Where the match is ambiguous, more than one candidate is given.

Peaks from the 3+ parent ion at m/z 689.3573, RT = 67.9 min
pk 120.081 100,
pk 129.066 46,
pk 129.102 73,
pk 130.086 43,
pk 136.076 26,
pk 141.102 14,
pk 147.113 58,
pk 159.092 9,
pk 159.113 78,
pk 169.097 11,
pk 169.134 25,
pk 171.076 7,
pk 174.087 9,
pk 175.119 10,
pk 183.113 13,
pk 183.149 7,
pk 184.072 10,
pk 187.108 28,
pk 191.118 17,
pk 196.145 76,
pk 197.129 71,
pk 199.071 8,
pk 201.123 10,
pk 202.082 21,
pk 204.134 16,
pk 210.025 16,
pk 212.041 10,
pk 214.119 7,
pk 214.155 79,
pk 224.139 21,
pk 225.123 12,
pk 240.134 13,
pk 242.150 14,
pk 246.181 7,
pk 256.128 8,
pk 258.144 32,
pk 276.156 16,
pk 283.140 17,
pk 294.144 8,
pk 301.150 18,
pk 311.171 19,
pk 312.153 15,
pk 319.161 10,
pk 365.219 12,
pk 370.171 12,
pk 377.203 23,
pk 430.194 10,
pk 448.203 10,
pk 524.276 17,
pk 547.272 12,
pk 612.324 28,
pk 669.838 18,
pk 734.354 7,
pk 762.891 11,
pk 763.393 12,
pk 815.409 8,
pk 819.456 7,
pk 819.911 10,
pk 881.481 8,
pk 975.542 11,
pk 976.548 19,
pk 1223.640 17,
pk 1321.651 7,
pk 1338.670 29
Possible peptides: {"QISVNSVDGERPLFFTEK": "99%"}
Modified residues: none | Molecular formula: C92H144N24O30 | Backbone bonds with an ion: 10 of 17 | Protein match: Uncharacterized protein (TDE_1585, Q73MC4) | Neutral mass: 2065.050 Da | Stretches of unproven order: Q1-I2, S3-V4, S6-V7, G9-R11, P12-F14
Fragment ions: 120.081 -> immonium F, 214.155 -> a2, 159.113 -> int(SV-CO), 129.102 -> y1-H2O, 147.113 -> y1, 130.086 -> y1-NH3, 258.144 -> y2-H2O, 1338.670 -> y11, 187.108 -> int(SV), 612.324 -> y10^2, 377.203 -> y3, 202.082 -> int(NS), 224.139 -> b2-H2O, 311.171 -> b3-H2O, 669.838 -> y11^2, 301.150 -> int(SVN), 283.140 -> int(SVN-H2O), 524.276 -> y4, 1223.640 -> y10, 276.156 -> y2, 312.153 -> b3-NH3, 242.150 -> b2, 183.113 -> int(IS-H2O), 225.123 -> b2-NH3, 763.393 -> b14-NH3^2, 169.097 -> int(SV-H2O), 762.891 -> y13^2, 201.123 -> int(IS), 184.072 -> int(NS-H2O), 819.911 -> y14^2, 174.087 -> int(NS-CO), 881.481 -> y7, 214.119 -> int(VN), 1321.651 -> y11-NH3

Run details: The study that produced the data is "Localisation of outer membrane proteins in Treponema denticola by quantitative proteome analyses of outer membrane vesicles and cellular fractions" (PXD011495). Sample species: Treponema denticola ATCC 35405. Sample details: strain: ATCC 35405. Enzyme: trypsin. Measured on Q Exactive.